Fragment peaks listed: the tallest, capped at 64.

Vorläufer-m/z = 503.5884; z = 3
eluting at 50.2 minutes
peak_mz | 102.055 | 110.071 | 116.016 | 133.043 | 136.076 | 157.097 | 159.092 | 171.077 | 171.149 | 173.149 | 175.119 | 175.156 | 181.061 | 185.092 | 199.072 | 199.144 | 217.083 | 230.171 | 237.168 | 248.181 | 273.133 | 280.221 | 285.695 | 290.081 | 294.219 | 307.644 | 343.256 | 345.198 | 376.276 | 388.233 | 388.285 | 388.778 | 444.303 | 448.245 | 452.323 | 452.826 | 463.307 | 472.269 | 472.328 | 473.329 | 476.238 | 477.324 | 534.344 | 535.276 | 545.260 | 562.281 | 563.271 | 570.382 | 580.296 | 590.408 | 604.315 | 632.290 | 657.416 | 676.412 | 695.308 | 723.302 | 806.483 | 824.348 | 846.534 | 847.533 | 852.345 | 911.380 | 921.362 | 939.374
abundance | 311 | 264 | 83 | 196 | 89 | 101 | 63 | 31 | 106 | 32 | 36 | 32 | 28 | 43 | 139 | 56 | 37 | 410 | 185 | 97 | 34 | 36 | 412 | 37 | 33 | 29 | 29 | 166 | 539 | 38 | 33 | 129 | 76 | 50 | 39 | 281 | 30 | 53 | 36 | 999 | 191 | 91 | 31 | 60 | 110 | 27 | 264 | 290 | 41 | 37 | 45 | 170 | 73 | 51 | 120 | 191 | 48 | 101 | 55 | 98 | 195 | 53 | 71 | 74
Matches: {"(+229.16)-DMSC(+57.02)ESPPK(+229.16)": "confident"}
PTMs: a TMT 6/10/11-plex tag on the N-terminus, carbamidomethylation on C4 and a TMT 6/10/11-plex tag on K9 | Elemental formula: C57[13C]8H107N13[15N]2O21S2 | Explained intensity: 69% | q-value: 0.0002
Interpreted peaks: immonium E at 102.055, immonium C(cam) at 133.043, internal-SP-CO at 157.097, internal-SP at 185.092, internal-ES-H2O at 199.072, internal-ES at 217.083, intact tag at 230.171, y2(2+) at 237.168, y3(2+) at 285.695, internal-C(+57.02)E at 290.081, b1 at 345.198, y1 at 376.276, a2 at 448.245, y2 at 473.329, b2 at 476.238, a3 at 535.276, b3-H2O at 545.260, b3 at 563.271, y3 at 570.382, y4 at 657.416, a4 at 695.308, b4 at 723.302, a5 at 824.348, b5 at 852.345, a6 at 911.380, b6-H2O at 921.362, b6 at 939.374

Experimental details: The sample was sourced from Canis lupus. Sample details: material: serum. Digestion: trypsin. Instrument: Q Exactive.